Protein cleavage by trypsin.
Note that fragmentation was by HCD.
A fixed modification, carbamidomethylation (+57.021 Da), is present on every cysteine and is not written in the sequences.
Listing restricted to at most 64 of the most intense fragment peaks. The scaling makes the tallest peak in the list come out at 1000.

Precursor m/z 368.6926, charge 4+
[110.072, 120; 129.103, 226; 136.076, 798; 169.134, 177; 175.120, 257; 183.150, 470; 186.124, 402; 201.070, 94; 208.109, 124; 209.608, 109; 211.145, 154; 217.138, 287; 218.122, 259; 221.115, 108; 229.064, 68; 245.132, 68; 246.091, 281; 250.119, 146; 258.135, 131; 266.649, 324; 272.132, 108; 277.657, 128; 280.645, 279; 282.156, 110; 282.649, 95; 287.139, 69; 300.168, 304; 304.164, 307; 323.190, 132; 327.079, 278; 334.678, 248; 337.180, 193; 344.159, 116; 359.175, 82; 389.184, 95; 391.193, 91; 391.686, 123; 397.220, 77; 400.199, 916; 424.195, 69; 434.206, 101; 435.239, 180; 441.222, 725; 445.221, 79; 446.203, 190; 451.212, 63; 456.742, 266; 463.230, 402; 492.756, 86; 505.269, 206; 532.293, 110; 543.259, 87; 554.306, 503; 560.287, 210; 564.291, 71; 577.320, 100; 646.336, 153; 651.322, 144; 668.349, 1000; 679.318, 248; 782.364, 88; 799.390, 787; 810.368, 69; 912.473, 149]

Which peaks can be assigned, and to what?
175.120 is y1, 304.164 is y2, 441.222 is y3, 221.115 is y3(2+), 554.306 is y4, 277.657 is y4(2+), 668.349 is y5, 334.678 is y5(2+), 799.390 is y6, 400.199 is y6(2+), 912.473 is y7, 456.742 is y7(2+), 505.269 is y8(2+), 337.180 is y8(3+), 186.124 is b2, 300.168 is b3, 463.230 is b4, 560.287 is b5, 280.645 is b5(2+), 287.139 is y2-NH3, 424.195 is y3-NH3, 651.322 is y5-NH3, 782.364 is y6-NH3, 391.193 is y6-H2O(2+), 391.686 is y6-NH3(2+), 282.156 is b3-H2O, 445.221 is b4-H2O, 446.203 is b4-NH3, 543.259 is b5-NH3, 272.132 is b5-NH3(2+), 451.212 is b8-NH3(2+), 435.239 is a4, 532.293 is a5, 183.150 is int(PI-CO), 211.145 is int(PI), 217.138 is int(IM-CO), 245.132 is int(IM), 246.091 is int(MN), 359.175 is int(IMN), 110.072 is imm H, 136.076 is imm Y

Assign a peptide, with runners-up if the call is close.
1) GKNYPIMNLHER [99%]

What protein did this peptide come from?
Ethanolamine-phosphate cytidylyltransferase (PCYT2, Q99447), residues 260 to 271.

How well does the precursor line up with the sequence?
Taking 368.6923 as the calculated m/z, the error equals +0.8 ppm.

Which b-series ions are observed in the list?
b2, b3, b4 and b5.